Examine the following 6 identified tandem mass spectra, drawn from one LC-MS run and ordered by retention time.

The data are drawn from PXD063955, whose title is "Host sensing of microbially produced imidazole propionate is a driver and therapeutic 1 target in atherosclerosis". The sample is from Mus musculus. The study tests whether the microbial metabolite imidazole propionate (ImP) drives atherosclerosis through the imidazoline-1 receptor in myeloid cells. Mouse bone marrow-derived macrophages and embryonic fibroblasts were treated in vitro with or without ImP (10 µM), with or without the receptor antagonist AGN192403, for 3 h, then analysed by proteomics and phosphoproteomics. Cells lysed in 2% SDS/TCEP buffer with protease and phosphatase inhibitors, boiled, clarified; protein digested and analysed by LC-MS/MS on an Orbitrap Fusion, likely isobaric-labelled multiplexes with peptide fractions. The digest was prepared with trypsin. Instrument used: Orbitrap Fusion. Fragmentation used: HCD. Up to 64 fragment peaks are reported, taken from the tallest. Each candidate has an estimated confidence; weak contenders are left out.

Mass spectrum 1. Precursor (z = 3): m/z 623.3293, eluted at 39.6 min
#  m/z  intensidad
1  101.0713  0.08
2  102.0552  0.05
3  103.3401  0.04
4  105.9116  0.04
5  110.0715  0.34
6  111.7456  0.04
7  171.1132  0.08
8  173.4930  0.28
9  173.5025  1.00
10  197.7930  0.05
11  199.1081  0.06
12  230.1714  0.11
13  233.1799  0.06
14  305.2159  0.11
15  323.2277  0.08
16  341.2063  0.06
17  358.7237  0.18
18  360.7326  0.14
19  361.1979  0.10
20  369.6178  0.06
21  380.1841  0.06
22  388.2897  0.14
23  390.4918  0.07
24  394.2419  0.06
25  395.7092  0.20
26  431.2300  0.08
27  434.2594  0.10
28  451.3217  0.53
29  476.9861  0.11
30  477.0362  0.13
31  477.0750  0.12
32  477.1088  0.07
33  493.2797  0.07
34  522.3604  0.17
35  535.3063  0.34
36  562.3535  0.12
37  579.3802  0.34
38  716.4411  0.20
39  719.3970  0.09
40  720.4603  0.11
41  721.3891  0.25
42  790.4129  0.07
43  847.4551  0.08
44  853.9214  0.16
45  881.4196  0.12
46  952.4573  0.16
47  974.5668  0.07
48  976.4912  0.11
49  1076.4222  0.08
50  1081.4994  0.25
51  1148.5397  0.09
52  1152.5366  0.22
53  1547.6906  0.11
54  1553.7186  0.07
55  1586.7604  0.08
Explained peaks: 101.0713 [imm(Q)] | 102.0552 [imm(E)] | 110.0715 [imm(H)] | 305.2159 [tag ion] | 358.7237 [y3^2] | 394.2419 [y4^2] | 451.3217 [y1] | 493.2797 [b2] | 562.3535 [y2-17] | 579.3802 [y2] | 716.4411 [y3] | 721.3891 [b4] | 881.4196 [b5] | 952.4573 [b6] | 1081.4994 [b7] | 1152.5366 [b8]
Putative peptide: [TMTpro]-GMEVC[Carbamidomethyl]AEAHQK[TMTpro] (prob. 99%)

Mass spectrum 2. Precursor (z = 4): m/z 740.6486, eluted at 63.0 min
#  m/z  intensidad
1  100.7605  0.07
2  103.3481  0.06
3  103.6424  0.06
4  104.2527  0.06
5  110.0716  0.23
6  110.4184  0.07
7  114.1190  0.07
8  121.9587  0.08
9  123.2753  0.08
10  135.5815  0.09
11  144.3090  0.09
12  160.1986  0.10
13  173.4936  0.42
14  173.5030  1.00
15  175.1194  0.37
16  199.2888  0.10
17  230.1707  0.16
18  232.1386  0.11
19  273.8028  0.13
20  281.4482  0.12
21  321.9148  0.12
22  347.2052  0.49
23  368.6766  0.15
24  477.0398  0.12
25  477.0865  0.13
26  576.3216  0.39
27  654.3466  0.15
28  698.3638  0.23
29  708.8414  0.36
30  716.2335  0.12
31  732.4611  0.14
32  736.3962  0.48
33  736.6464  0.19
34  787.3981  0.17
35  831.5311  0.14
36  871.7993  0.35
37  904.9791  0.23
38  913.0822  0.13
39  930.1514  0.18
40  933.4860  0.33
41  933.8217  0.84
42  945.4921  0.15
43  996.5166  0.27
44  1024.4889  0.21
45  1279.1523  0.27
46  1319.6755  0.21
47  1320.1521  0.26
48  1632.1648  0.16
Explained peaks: 110.0716 [imm(H)] | 175.1194 [y1] | 347.2052 [y3] | 576.3216 [y7^2] | 698.3638 [y9^2] | 732.4611 [b4] | 736.3962 [parent-17^4] | 736.6464 [parent-17^4 13C] | 831.5311 [b5] | 871.7993 [b17^3] | 904.9791 [b13^2] | 996.5166 [y14^2]
Putative peptide: [TMTpro]-VSLQVHPDRVEEDQK[TMTpro]EDATR (prob. 90%)

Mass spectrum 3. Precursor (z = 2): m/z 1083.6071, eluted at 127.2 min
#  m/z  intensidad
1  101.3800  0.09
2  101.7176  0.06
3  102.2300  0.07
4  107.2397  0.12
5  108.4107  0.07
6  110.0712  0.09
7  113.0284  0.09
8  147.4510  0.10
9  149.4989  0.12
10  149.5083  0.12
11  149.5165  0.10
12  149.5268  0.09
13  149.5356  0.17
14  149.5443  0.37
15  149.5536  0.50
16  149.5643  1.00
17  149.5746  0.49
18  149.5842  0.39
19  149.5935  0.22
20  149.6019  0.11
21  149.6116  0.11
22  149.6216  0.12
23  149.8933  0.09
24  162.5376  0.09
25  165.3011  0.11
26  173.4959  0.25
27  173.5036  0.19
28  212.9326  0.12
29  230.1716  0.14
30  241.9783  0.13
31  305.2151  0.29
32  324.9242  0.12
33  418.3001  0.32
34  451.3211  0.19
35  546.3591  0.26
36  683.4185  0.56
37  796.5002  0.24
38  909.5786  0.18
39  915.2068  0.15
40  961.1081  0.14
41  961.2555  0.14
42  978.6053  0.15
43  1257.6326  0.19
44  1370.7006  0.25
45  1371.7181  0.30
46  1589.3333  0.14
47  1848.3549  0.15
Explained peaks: 110.0712 [imm(H)] | 305.2151 [tag ion] | 418.3001 [b1] | 451.3211 [y1] | 546.3591 [b2] | 683.4185 [b3] | 796.5002 [b4] | 909.5786 [b5] | 1257.6326 [y8] | 1370.7006 [y9]
Putative peptide: [TMTpro]-IQHILC[Carbamidomethyl]TGNLC[Carbamidomethyl]TK[TMTpro] (prob. 99%)

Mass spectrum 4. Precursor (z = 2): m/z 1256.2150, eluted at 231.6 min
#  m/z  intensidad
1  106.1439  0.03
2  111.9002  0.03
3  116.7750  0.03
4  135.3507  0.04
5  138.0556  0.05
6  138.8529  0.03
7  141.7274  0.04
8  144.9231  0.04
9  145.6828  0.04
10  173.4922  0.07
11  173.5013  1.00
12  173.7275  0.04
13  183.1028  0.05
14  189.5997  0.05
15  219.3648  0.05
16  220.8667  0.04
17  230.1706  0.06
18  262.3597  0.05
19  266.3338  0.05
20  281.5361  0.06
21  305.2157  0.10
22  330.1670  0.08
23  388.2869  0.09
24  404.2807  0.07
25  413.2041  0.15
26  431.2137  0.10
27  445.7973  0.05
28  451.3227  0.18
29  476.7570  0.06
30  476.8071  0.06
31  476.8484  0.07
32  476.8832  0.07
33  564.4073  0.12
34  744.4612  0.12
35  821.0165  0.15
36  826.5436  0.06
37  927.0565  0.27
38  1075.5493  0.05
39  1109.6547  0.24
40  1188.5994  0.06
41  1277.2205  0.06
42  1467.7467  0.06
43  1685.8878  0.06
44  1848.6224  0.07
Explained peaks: 305.2157 [tag ion] | 330.1670 [b3] | 413.2041 [b4-18] | 431.2137 [b4] | 451.3227 [y1] | 564.4073 [y2] | 744.4612 [internal PDVK[TMTpro]] | 821.0165 [y9^2] | 826.5436 [y4] | 927.0565 [y11^2] | 1109.6547 [y7] | 1685.8878 [b13]
Putative peptide: [Acetyl]-SSITIDPDVK[TMTpro]PGEYVIK[TMTpro] (prob. 99%)

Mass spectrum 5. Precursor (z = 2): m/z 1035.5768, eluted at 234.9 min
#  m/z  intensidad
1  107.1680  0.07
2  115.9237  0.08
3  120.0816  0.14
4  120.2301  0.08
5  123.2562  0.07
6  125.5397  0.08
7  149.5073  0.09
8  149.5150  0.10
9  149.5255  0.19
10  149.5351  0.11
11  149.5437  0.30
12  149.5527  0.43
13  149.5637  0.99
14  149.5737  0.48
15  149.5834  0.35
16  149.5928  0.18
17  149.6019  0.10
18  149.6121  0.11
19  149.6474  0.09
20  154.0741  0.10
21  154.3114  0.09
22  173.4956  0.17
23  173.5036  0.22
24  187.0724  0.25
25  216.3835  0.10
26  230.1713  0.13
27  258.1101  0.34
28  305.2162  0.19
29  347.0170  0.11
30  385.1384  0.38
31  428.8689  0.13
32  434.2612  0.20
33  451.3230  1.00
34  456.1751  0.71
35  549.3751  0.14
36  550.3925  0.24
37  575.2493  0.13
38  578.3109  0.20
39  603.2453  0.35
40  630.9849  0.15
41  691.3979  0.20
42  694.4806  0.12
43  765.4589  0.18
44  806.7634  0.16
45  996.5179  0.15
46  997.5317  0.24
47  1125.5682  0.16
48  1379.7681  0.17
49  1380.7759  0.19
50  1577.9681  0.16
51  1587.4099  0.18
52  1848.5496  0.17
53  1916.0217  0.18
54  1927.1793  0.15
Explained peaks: 120.0816 [imm(F)] | 305.2162 [tag ion] | 434.2612 [b1] | 451.3230 [y1] | 578.3109 [b3] | 691.3979 [b4] | 765.4589 [y3] | 1379.7681 [y8] | 1380.7759 [y8 13C]
Putative peptide: [TMTpro]-EGSLPLQFEWQK[TMTpro] (prob. 90%)

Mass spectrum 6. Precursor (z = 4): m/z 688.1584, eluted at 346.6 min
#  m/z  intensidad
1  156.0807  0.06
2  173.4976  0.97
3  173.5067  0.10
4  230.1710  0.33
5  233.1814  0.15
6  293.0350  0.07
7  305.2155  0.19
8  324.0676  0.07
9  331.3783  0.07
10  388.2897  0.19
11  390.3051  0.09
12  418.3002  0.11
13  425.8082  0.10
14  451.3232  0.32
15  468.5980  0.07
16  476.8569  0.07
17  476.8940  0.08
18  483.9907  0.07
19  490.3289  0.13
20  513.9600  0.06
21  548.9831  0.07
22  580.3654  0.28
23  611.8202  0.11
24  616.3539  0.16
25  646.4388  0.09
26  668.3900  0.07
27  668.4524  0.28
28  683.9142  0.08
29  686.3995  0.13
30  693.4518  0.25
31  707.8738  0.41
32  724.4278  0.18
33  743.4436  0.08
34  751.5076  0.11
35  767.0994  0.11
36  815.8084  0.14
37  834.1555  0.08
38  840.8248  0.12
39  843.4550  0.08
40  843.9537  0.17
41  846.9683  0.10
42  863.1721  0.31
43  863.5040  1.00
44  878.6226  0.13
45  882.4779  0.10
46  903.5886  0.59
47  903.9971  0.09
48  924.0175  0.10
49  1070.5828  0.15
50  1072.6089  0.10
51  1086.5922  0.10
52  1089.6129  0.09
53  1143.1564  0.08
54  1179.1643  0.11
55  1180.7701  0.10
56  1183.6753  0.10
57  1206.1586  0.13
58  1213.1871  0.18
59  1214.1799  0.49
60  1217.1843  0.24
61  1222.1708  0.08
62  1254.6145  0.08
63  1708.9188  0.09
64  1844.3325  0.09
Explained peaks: 305.2155 [tag ion] | 390.3051 [a1] | 418.3002 [b1] | 425.8082 [b2^2] | 451.3232 [y1] | 490.3289 [b3^2] | 580.3654 [y2] | 616.3539 [b7^3] | 668.4524 [y6^2] | 686.3995 [b9^3] | 693.4518 [y3] | 707.8738 [b6^2] | 903.5886 [y5]
Putative peptide: [TMTpro]-LK[TMTpro]EC[Carbamidomethyl]C[Carbamidomethyl]DK[TMTpro]PLLEK[TMTpro] (prob. 99%)